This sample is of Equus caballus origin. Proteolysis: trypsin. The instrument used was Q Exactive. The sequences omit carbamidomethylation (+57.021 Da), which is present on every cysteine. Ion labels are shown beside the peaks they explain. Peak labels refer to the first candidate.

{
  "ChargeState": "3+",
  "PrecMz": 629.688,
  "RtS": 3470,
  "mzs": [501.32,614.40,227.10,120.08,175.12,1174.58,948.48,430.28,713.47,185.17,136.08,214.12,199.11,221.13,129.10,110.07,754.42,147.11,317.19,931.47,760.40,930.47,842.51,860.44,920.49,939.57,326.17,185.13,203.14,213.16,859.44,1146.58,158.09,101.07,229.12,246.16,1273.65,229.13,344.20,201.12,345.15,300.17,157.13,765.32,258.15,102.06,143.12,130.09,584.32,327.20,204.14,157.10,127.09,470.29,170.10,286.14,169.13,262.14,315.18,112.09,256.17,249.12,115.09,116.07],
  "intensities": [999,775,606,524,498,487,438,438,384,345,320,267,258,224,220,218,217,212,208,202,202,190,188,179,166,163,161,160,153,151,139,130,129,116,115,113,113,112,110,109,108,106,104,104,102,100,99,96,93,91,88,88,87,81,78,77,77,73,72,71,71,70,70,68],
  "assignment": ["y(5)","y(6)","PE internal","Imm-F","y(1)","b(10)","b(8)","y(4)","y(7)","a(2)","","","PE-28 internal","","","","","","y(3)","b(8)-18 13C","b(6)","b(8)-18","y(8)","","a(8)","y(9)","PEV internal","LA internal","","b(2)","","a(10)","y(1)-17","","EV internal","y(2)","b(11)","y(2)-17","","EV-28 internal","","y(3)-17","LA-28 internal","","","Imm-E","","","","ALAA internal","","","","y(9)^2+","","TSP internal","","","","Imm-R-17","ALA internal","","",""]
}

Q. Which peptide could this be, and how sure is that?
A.
1. VLFREDTSPEVLALAAR (0.99)

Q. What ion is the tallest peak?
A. m/z 501.32 is identified as y(5), representing the last 5 residues (ALAAR), charge 1+.